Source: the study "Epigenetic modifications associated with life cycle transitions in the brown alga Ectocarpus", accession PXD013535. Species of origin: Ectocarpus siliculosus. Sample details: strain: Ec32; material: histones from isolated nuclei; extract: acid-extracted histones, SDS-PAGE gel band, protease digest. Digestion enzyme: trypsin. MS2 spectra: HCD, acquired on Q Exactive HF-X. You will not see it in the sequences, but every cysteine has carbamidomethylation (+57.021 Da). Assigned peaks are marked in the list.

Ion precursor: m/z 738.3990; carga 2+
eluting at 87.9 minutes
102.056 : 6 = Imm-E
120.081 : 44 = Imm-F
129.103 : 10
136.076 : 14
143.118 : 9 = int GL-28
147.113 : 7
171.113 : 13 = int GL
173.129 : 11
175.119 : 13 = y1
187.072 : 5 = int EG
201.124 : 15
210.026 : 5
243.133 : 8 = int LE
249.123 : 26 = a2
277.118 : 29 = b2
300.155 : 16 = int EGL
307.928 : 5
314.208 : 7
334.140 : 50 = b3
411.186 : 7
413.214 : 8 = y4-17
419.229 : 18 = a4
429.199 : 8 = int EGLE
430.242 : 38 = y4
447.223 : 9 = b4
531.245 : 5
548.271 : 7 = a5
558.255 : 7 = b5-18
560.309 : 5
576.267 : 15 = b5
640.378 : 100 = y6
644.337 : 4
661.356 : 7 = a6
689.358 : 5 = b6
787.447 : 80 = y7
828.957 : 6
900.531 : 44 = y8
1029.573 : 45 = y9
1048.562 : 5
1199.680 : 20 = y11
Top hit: FEGLEIFPIPASR 99%
Mods: none
Matched intensity: 86%
Backbone bonds with an ion: 8 of 12
Source protein: Apyrase family protein (Esi_0055_0091, D7G4A7)
Location: 378-390
Species: Ectocarpus siliculosus